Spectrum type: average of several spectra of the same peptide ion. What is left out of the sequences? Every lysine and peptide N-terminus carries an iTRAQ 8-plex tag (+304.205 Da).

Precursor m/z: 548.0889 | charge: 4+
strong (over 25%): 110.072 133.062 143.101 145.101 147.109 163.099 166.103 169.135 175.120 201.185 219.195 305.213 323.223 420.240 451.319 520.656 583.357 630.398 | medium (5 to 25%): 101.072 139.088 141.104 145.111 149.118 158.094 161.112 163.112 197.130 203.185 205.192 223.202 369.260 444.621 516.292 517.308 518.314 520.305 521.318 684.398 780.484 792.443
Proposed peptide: KQRPVNLDLQTIR
How sure: 90%
Modified residues: only the fixed ones | Elemental formula: C82[13C]14H169N29[15N]2O26 | Calculated mass: 2188.3265 Da | Backbone bonds with an ion: 5 of 12 | Order not fixed by the main ion series: Q2-N6, L7-D8, Q10-I12
Annotation: 101.072 -> imm. Q | 158.094 -> y1-NH3 | 175.120 -> y1 | 305.213 -> cleaved tag | 369.260 -> b1(2+) | 444.621 -> b6(3+) | 517.308 -> y4 | 520.656 -> b8(3+) | 630.398 -> y5 | 780.484 -> b8(2+)

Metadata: The sample comes from Escherichia coli. Fragmentation was carried out by HCD.